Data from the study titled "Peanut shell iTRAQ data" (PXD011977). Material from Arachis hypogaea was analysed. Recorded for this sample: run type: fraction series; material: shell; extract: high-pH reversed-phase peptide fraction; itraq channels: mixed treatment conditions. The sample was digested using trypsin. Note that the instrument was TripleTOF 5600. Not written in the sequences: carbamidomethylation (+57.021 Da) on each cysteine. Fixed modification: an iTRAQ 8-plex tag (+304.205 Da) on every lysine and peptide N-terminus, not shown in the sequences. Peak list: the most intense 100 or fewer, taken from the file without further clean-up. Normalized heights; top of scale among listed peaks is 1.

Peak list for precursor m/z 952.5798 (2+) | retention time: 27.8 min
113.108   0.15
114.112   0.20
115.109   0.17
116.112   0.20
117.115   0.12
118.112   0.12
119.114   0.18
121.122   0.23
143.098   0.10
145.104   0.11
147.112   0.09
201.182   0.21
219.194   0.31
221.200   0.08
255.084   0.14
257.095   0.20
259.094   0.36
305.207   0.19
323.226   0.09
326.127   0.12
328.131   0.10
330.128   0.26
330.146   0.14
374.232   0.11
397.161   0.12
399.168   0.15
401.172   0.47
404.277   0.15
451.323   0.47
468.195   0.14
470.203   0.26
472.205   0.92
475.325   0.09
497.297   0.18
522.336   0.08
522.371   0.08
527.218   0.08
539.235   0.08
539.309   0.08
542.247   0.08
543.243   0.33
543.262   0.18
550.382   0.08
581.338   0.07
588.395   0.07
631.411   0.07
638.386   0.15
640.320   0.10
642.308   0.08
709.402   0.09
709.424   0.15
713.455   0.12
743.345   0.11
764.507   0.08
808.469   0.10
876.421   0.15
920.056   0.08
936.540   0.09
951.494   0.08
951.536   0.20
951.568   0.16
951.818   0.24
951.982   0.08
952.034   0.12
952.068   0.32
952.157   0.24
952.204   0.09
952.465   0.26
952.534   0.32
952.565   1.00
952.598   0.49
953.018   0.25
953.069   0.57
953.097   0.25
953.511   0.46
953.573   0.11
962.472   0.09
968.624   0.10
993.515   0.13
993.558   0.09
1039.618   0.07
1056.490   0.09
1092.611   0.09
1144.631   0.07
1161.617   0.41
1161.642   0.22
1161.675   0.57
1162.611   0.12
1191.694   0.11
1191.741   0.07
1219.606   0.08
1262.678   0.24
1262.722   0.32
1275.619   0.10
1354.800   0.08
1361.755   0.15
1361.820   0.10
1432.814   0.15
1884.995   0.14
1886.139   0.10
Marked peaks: y1 at 451.323; tag reporter at 121.122; tag reporter at 114.112; tag reporter at 116.112; tag reporter at 119.114; tag reporter at 115.109; b4 at 709.424; tag reporter at 113.108; b3 at 638.386; tag reporter at 118.112; y3 at 713.455; tag reporter at 117.115; b9 at 1191.694; y6 at 968.624; b7 at 993.558; b6 at 936.540; y2 at 550.382; b2 at 539.309
Candidates: {"SFVAVQGVVYVK": 0.90}
Monoisotopic mass: 1903.1392 Da
Error: +3.0 ppm
Explained intensity: 15%
Bond coverage: 8 of 11
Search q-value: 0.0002